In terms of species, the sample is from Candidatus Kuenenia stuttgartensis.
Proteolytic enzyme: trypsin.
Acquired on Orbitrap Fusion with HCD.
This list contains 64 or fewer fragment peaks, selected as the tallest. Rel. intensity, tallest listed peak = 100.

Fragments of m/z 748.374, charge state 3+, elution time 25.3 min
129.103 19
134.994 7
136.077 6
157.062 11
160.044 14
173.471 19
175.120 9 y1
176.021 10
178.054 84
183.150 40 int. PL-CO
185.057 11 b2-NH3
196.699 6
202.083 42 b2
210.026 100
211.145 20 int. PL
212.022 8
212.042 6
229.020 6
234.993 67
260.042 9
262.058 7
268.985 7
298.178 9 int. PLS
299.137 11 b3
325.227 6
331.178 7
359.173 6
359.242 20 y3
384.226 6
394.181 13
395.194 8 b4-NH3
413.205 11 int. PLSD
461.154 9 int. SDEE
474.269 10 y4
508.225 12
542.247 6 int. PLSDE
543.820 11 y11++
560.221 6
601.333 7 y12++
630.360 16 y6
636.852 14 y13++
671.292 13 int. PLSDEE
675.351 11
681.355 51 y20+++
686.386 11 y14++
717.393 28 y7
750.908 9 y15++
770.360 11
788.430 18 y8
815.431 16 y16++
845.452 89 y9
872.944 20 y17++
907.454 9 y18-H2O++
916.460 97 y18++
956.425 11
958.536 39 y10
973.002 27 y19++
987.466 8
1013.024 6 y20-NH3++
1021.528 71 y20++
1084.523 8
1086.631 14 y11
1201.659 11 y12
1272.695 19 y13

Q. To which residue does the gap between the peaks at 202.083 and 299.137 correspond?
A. Gap: 97.054 | Match: proline (P) | Residue mass: 97.053

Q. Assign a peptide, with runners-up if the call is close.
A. SNPLSDEEVADKLGASGVDIAR
Assignment confidence: confident